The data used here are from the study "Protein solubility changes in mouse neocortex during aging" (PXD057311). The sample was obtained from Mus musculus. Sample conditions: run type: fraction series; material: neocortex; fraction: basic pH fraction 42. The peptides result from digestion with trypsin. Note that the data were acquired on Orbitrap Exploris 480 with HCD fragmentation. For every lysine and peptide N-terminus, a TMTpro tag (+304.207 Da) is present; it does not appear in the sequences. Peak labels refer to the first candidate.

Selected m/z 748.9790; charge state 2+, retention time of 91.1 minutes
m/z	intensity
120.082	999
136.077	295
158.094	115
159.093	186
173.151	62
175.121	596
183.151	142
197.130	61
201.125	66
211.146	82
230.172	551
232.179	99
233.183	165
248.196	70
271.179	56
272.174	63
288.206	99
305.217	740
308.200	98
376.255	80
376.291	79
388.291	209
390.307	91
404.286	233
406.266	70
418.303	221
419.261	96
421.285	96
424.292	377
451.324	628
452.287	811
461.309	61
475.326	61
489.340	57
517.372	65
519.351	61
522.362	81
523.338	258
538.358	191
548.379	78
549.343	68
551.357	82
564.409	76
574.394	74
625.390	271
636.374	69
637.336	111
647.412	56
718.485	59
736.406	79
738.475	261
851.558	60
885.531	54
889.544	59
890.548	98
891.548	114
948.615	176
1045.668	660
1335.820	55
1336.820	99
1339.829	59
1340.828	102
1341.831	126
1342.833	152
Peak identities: 451.324 is y1, 538.358 is y2, 625.390 is y3, 738.475 is y4, 851.558 is y5, 948.615 is y6, 1045.668 is y7, 523.338 is y7 2+, 452.287 is b1, 549.343 is b2, 424.292 is a1, 183.151 is int. PI-CO, 201.125 is int. LS, 211.146 is int. PI, 308.200 is int. PPI, 421.285 is int. PPIL, 120.082 is F immonium, 305.217 is intact tag
Best match: FPPILSSK (0.99)
Elemental formula: C59[13C]14H119N11[15N]4O17
Calculated mass: 1495.9259 Da
Mass error: +11.7 ppm
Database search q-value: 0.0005
Protein: Solute carrier family 4 (anion exchanger), member 1, adaptor protein (Slc4a1ap, E9PX68)
Position in protein: 706-713
Observed mass: 1495.943 Da
Order taken from the database: none